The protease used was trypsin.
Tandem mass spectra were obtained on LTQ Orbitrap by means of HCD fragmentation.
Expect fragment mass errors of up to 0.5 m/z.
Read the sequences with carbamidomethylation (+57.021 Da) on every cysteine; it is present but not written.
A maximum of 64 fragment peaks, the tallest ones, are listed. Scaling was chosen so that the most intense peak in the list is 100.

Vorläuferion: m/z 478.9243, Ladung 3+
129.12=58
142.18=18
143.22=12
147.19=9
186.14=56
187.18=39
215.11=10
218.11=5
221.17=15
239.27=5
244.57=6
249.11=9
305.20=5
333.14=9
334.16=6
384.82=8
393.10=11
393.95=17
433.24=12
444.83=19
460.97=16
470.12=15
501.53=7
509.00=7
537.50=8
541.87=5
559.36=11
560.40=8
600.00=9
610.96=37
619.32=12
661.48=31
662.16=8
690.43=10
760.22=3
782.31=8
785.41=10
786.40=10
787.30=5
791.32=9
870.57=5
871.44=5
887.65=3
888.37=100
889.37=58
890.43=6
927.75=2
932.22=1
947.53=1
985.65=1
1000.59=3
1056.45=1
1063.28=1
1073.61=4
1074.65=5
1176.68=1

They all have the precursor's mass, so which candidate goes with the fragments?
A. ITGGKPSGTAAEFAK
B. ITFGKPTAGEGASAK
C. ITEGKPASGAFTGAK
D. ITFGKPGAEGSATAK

Choice B (ITFGKPTAGEGASAK). In terms of matched b and y ions, the counts are 6 for A, 16 for B, 6 for C and 12 for D.

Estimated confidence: 99%
Assignments: y1-H2O+ at 129.12; y1+ at 147.19; b2+ at 215.11; y2+ at 218.11; y3+ at 305.20; y5+ at 433.24; y10++ at 444.83; y11++ at 509.00; y12++ at 537.50; y13++ at 610.96; y7+ at 619.32; y14++ at 661.48; y8+ at 690.43; y9+ at 791.32; y10-H2O+ at 870.57; y10-NH3+ at 871.44; y10+ at 888.37; y10+ isotope at 889.37; y12+ at 1073.61